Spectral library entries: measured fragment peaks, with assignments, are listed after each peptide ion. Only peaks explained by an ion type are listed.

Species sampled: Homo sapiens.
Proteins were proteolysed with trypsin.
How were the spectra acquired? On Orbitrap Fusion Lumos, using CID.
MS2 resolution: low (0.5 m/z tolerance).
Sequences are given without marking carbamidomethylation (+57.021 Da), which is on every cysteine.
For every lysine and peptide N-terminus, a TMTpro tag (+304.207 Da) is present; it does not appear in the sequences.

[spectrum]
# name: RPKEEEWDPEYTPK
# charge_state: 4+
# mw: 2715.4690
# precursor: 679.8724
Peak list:
> (274.69 91) "y2^2+"
> (451.34 165) "y1"
> (452.36 21) "y1 M+1"
> (548.44 411) "y2"
> (549.31 85) "y2 M+1"
> (560.56 1000) "b4^2+ or b8^3+"
> (635.76 178) "b10^3+"
> (649.40 72) "y3"
> (650.40 39) "y3 M+1"
> (690.27 149) "b11^3+"
> (723.70 471) "b12^3+"
> (794.46 78) "y4-H2O"
> (839.97 134) "b8^2+"
> (953.09 62) "b10^2+"
> (1020.63 37) "y6-H2O"
> (1034.59 48) "b11^2+"
> (1038.60 147) "y6"
> (1039.62 57) "y6 M+1"
> (1085.10 103) "b12^2+"
Confidence: 0.99

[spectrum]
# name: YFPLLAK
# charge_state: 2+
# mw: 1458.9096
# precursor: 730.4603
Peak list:
> (440.34 133) "a1"
> (451.44 350) "y1"
> (468.32 553) "b1"
> (522.43 263) "y2"
> (587.52 87) "a2"
> (615.42 771) "b2"
> (616.24 155) "b2 M+1"
> (635.52 173) "y3"
> (712.44 178) "b3"
> (721.72 197) "parent-H2O^2+"
> (748.50 67) "y4"
> (825.52 172) "b4"
> (826.50 42) "b4 M+1"
> (845.70 1000) "y5"
> (846.63 86) "y5 M+1"
> (938.68 227) "b5"
> (939.78 45) "b5 M+1"
> (992.71 706) "y6"
> (993.82 133) "y6 M+1"
> (1009.78 226) "b6"
> (1010.67 51) "b6 M+1"
Confidence: 0.99

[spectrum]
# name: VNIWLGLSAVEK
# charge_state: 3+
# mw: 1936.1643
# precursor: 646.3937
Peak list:
> (451.41 721) "y1"
> (452.36 186) "y1 M+1"
> (550.92 197) "b7^2+"
> (580.44 831) "y2"
> (581.43 318) "y2 M+1"
> (585.37 150) "b8-H2O^2+"
> (594.56 169) "b8^2+"
> (620.92 552) "b9-H2O^2+"
> (629.90 145) "b9^2+"
> (679.50 1000) "y3"
> (743.99 200) "b11^2+"
> (750.60 98) "y4"
> (837.60 39) "y5"
> (1100.82 37) "b7"
Confidence: 0.98

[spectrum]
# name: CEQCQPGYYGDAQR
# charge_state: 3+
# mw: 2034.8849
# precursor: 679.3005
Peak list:
> (361.71 151) "b3^2+"
> (374.30 36) "y3"
> (441.76 380) "b4^2+"
> (513.83 952) "y9^2+"
> (546.32 319) "y5"
> (547.26 57) "y5 M+1"
> (582.78 104) "b7^2+"
> (594.29 93) "b2"
> (657.81 105) "y11^2+"
> (664.48 690) "b8^2+"
> (709.41 449) "y6"
> (710.38 100) "y6 M+1"
> (722.40 388) "b3"
> (723.33 84) "b3 M+1"
> (745.77 184) "b9^2+"
> (867.39 37) "b12^2+"
> (872.44 60) "y7"
> (873.40 18) "y7 M+1"
> (882.43 98) "b4"
> (929.39 80) "y8"
> (930.33 23) "y8 M+1"
> (1008.49 22) "y9-H2O"
> (1009.50 58) "y9-NH3"
> (1010.43 619) "b5"
> (1011.47 247) "b5 M+1"
> (1026.53 1000) "y9"
> (1154.52 44) "y10"
> (1164.50 32) "b7"
Confidence: 0.99